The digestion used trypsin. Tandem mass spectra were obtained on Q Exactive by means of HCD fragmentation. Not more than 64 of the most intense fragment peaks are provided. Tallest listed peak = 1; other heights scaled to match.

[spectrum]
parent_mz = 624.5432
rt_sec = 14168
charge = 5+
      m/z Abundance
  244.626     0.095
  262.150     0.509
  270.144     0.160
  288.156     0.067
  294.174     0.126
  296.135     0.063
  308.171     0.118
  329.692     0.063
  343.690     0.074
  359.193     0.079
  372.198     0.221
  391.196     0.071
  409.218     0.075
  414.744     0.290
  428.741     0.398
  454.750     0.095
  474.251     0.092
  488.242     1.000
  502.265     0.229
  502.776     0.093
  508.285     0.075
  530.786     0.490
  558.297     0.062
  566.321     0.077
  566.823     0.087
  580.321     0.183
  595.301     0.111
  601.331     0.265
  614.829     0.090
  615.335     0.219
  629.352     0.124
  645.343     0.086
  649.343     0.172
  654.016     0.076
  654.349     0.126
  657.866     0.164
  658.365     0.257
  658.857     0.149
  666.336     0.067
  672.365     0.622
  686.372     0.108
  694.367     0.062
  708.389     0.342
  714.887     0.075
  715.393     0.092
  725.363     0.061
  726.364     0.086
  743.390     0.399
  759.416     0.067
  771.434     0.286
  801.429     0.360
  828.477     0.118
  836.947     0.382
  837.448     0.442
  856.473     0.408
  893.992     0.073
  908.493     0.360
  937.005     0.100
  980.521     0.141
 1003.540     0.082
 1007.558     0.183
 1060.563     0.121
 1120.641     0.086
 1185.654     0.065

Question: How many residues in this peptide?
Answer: It contains 29 residues.

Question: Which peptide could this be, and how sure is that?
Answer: LNHHLAGLFGVSSLAWTGHLVHVAIPESR, probability 90%

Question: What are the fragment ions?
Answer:
  488.242 y_4
  672.365 y_6
  262.150 y_2
  530.786 b_10^2+
  837.448 y_15^2+ isotope
  856.473 b_8
  743.390 b_7
  428.741 b_8^2+
  836.947 y_15^2+
  908.493 y_8
  801.429 y_14^2+
  708.389 y_13^2+
  771.434 y_7
  601.331 y_5
  658.365 y_12^2+ isotope
  372.198 b_7^2+
  615.335 b_5
  1007.558 y_9
  580.321 b_11^2+
  657.866 y_12^2+
  270.144 internal-SSL-H2O
  980.521 y_18^2+
  654.349 y_6-H2O
  629.352 y_11^2+
  1060.563 b_10
  828.477 a_8
  308.171 b_5^2+
  686.372 b_6
  937.005 y_17^2+
  244.626 y_4^2+
  454.750 y_8^2+
  715.393 a_7
  614.829 b_12-H2O^2+
  1120.641 y_10
  726.364 b_7-NH3
  1003.540 b_9
  359.193 internal-SSLA
  654.016 y_18^3+
  409.218 internal-TGHL
  714.887 b_14-H2O^2+
  343.690 b_6^2+
  391.196 y_3
  288.156 internal-SSL
  759.416 b_15^2+
  296.135 internal-TGH
  558.297 y_15^3+

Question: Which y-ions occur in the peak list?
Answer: y2, y3, y4, y5, y6, y7, y8, y9, y10, y11, y12, y13, y14, y15, y17 and y18.

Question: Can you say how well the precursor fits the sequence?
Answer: Error in ppm: +5.5 (calculated m/z 624.5398).

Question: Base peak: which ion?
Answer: The peak at m/z 488.242 belongs to y_4, i.e. the last 4 residues (PESR), charge 1+.